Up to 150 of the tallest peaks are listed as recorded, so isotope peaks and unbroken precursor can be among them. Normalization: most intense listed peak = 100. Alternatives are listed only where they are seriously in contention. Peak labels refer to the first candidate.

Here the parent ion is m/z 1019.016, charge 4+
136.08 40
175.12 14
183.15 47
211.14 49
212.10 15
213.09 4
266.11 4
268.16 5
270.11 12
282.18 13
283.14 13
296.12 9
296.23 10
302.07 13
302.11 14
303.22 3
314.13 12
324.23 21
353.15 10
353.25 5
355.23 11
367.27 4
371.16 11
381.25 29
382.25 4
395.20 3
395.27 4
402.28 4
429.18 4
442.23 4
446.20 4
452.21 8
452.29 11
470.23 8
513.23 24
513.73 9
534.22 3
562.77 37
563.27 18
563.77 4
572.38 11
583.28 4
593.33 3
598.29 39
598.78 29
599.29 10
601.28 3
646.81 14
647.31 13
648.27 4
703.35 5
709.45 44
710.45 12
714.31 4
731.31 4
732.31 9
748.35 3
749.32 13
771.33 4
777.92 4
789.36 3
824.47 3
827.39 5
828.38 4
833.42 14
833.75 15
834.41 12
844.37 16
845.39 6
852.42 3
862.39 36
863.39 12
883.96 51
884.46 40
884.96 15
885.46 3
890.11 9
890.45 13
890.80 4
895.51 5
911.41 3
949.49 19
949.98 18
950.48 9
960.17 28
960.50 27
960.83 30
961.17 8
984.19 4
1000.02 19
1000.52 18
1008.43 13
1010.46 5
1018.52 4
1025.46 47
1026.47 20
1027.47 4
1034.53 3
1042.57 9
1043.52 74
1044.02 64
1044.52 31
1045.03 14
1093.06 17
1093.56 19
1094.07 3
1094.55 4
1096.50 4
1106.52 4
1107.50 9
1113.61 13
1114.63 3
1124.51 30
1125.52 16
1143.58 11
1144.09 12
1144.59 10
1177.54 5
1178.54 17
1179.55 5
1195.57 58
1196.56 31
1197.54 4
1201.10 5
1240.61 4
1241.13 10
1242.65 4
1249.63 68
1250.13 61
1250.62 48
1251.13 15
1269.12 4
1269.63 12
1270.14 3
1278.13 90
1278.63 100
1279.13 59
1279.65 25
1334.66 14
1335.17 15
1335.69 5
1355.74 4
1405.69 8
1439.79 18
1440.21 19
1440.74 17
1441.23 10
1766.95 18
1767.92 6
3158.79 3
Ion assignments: 175.12 -> y1, 303.22 -> y2, 402.28 -> y3, 572.38 -> y5, 709.45 -> y6, 355.23 -> y6++, 824.47 -> y7, 895.51 -> y8, 1042.57 -> y9, 1113.61 -> y10, 1242.65 -> y11, 1355.74 -> y12, 777.92 -> y14++, 1766.95 -> y16, 883.96 -> y16++, 949.49 -> y17++, 1000.02 -> y18++, 1043.52 -> y19++, 1093.06 -> y20++, 1143.58 -> y21++, 1201.10 -> y22++, 1249.63 -> y23++, 833.42 -> y23+++, 1278.13 -> y24++, 852.42 -> y24+++, 1334.66 -> y25++, 890.11 -> y25+++, 960.17 -> y27+++, 212.10 -> b2, 283.14 -> b3, 446.20 -> b4, 648.27 -> b6, 749.32 -> b7, 862.39 -> b8, 1025.46 -> b9, 1124.51 -> b10, 1195.57 -> b11, 1405.69 -> b13, 1034.53 -> y19-H2O++, 1240.61 -> y23-H2O++, 1241.13 -> y23-NH3++, 1269.12 -> y24-H2O++, 1269.63 -> y24-NH3++, 266.11 -> b3-NH3, 429.18 -> b4-NH3, 731.31 -> b7-H2O, 844.37 -> b8-H2O, 1008.43 -> b9-NH3, 1106.52 -> b10-H2O, 1107.50 -> b10-NH3, 1177.54 -> b11-H2O, 1178.54 -> b11-NH3, 183.15 -> internal PL-CO, 211.14 -> internal PL, 213.09 -> internal PD, 268.16 -> internal VAP, 270.11 -> internal GPD, 282.18 -> internal APL, 296.12 -> internal PDT-H2O, 314.13 -> internal PDT, 324.23 -> internal PLI, 371.16 -> internal GPDT, 381.25 -> internal VAPL, 395.27 -> internal APLI, 442.23 -> internal QALE, 534.22 -> internal PAYSD, 593.33 -> internal PLIGPD, 601.28 -> internal PDTVST, 136.08 -> Imm-Y, 382.25 -> internal VAPL M+1, 710.45 -> y6 M+1, 833.75 -> y23+++ M+1, 863.39 -> b8 M+1, 884.46 -> y16++ M+1, 884.96 -> y16++ M+2, 885.46 -> y16++ M+3, 890.45 -> y25+++ M+1, 960.50 -> y27+++ M+1, 960.83 -> y27+++ M+2, 961.17 -> y27+++ M+3, 1026.47 -> b9 M+1, 1027.47 -> b9 M+2, 1044.02 -> y19++ M+1, 1044.52 -> y19++ M+2, 1045.03 -> y19++ M+3, 1093.56 -> y20++ M+1, 1094.07 -> y20++ M+2, 1125.52 -> b10 M+1, 1144.09 -> y21++ M+1, 1144.59 -> y21++ M+2, 1179.55 -> b11-NH3 M+1, 1196.56 -> b11 M+1, 1250.13 -> y23++ M+1, 1250.62 -> y23++ M+2, 1251.13 -> y23++ M+3, 1270.14 -> y24-NH3++ M+1, 1278.63 -> y24++ M+1, 1279.13 -> y24++ M+2, 1279.65 -> y24++ M+3, 1335.17 -> y25++ M+1
Call: NPAYSDTLYVAPLIGPDTVSTMPDQALEAFADHGIVKR [moderate]; alternatively PNAYSDTLYVAPLIGPDTVSTMPDQALEAFADHGIVKR [very weak]
Neutral mass: 4072.035 Da

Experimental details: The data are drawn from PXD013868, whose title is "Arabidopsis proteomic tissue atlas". The sample was sourced from Arabidopsis thaliana. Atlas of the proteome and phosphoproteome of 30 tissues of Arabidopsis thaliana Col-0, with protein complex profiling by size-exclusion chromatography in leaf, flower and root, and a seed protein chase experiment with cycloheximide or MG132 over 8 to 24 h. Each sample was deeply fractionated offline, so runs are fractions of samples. Sample conditions: strain: Columbia-0; genotype: wild type. Digest: trypsin. Mass spectrometer Q Exactive HF, fragmentation HCD.